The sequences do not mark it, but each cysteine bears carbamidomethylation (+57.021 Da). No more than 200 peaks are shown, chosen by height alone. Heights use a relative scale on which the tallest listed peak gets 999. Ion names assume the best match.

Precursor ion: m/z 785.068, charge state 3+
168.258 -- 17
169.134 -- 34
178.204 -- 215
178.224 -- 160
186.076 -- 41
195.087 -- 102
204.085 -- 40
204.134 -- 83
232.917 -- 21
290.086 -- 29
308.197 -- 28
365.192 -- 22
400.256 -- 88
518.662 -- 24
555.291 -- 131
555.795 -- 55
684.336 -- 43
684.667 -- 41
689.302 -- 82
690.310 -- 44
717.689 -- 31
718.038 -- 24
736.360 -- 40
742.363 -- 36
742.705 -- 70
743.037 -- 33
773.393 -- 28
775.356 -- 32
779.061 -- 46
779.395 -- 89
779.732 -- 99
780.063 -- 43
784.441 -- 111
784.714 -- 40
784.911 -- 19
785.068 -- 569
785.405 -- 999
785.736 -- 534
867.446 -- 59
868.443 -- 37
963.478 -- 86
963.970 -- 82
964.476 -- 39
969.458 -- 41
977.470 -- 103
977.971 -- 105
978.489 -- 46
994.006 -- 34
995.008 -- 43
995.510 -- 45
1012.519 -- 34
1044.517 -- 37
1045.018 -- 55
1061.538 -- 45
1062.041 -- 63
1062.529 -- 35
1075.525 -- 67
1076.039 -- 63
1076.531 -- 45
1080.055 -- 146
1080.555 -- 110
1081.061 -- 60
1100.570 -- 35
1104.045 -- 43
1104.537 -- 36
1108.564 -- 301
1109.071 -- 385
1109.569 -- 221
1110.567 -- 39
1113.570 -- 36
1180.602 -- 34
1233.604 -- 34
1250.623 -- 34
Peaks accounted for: 204.134 -> y2 | 400.256 -> y4 | 995.008 -> y16++ | 1080.055 -> y18++ | 1108.564 -> y19++ | 195.087 -> b2 | 365.192 -> b4 | 977.470 -> b16++ | 1075.525 -> b18++ | 1104.045 -> b19++ | 779.061 -> precursor-H2O+++ | 779.395 -> precursor-NH3+++ | 785.068 -> precursor+++ | 779.732 -> precursor-NH3+++ iso1 | 780.063 -> precursor-NH3+++ iso2 | 785.405 -> precursor+++ iso1 | 785.736 -> precursor+++ iso2 | 977.971 -> b16++ iso1 | 995.510 -> y16++ iso1 | 1080.555 -> y18++ iso1 | 1081.061 -> y18++ iso2 | 1104.537 -> b19++ iso1 | 1109.071 -> y19++ iso1 | 1109.569 -> y19++ iso2
Match: HGGLYYESMRRPYFPVPVGK 0.90
Mods: none; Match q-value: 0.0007; Order not shown by the fragments: G3-L4, Y5-V16, P17-V18

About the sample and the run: The sample derives from Macaca mulatta. Sample details: material: depleted plasma; health: cortical injury of primary motor cortex; time: 14 days after injury (before second infusion). Digestion enzyme: trypsin. Tandem mass spectra were obtained on Orbitrap Fusion Lumos by means of HCD fragmentation.